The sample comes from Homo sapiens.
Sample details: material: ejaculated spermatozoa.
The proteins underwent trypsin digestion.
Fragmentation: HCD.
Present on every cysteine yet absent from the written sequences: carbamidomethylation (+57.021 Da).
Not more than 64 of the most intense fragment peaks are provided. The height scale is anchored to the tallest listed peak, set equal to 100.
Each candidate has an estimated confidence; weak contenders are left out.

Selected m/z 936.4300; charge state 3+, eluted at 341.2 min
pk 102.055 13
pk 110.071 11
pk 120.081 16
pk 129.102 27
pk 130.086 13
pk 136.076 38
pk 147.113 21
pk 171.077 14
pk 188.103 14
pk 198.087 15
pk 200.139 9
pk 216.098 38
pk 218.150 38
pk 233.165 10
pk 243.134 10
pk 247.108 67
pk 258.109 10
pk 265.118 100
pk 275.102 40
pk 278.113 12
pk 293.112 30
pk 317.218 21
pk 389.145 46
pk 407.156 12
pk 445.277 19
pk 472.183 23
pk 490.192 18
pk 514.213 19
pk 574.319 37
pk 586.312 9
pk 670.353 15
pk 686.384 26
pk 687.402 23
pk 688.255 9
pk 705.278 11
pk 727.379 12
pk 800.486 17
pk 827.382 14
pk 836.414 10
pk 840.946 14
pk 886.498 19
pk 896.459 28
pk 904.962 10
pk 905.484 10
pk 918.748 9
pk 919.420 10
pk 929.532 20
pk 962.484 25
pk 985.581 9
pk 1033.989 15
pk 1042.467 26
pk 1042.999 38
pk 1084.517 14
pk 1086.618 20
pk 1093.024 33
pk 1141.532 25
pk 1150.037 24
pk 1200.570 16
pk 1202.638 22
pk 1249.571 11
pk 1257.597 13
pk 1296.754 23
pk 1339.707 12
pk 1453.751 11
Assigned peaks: 265.118 (a2) | 389.145 (b3-H2O) | 275.102 (b2-H2O) | 136.076 (imm(Y)) | 216.098 (NT internal) | 218.150 (y2) | 574.319 (y5) | 1093.024 (y18++) | 293.112 (b2) | 896.459 (y15-NH3++) | 129.102 (y1-H2O) | 962.484 (y16++) | 1141.532 (y19-NH3++) | 1150.037 (y19++) | 687.402 (y6) | 1202.638 (y10) | 317.218 (y3) | 147.113 (y1) | 929.532 (y8) | 445.277 (y4) | 490.192 (b4-H2O) | 800.486 (y7) | 1200.570 (y20++) | 670.353 (y11++) | 198.087 (NT-H2O internal) | 1033.989 (y17-NH3++) | 1084.517 (y18-NH3++) | 188.103 (NT-CO internal) | 840.946 (y14++) | 130.086 (y1-NH3) | 102.055 (a1) | 1257.597 (y21++) | 727.379 (y12++) | 1339.707 (y11) | 278.113 (YN internal) | 407.156 (b3) | 705.278 (b6-H2O) | 110.071 (imm(H)) | 1453.751 (y12) | 904.962 (y15++) | 243.134 (LE internal) | 258.109 (EQ internal) | 200.139 (y2-H2O)
Peptide call: EYNTNTCDQNLNHCLELIEQVAK isolated at M+1 (90%)
Modified residues: only the fixed ones | Formula: C116H184N34O43S2 | Protein match: Mitochondria-eating protein (SPATA18, Q8TC71) | Position in protein: 27-49